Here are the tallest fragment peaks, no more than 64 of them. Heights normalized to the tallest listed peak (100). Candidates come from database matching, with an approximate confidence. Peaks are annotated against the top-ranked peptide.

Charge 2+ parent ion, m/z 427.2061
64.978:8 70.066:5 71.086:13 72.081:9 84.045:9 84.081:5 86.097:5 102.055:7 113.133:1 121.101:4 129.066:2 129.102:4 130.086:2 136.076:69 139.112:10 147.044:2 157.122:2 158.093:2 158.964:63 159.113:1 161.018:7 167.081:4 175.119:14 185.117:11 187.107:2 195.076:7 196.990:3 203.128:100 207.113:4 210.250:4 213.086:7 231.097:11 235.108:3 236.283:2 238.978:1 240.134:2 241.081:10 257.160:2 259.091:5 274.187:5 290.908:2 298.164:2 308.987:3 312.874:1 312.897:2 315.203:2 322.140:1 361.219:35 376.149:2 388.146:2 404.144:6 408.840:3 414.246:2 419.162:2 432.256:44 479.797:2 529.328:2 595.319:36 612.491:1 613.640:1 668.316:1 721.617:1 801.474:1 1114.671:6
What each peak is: 136.076 imm. Y, 432.256 y4, 595.319 y5, 361.219 y3, 175.119 y1, 231.097 a2, 241.081 b2-H2O, 72.081 imm. V, 84.045 imm. E-H2O, 102.055 a1, 404.144 b3-H2O, 274.187 y2, 259.091 b2, 207.113 internal-YA-CO, 235.108 internal-YA, 414.246 y4-H2O, 187.107 internal-SV, 257.160 y2-NH3, 298.164 y5 2+, 158.093 y1-NH3, 159.113 internal-SV-CO, 322.140 internal-YAS
Peptide call: EEYASVR [0.99]
Calculated mass: 852.3977 Da
Precursor error: -0.1 ppm
Intensity explained: 48%
Bond coverage: 5 of 6
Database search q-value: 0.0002
Protein's organism: Nitrososphaera viennensis
Measured neutral mass: 852.398 Da
Order not shown by the fragments: none

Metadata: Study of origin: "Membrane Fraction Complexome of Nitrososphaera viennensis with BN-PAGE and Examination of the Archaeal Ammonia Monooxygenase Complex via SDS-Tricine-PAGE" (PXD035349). Species sampled: Nitrososphaera viennensis EN76. Sample conditions: strain: EN76; material: membrane fraction; medium: freshwater medium with ammonium chloride and pyruvate; setting: continuous bioreactor culture; extract: n-dodecyl-beta-D-maltoside solubilised membrane proteins, gel bands. The proteins had been digested by trypsin. Analysis was carried out on Q Exactive HF. The peak lists were processed by MaxQuant, which moves fragments of known charge to their 1+ m/z.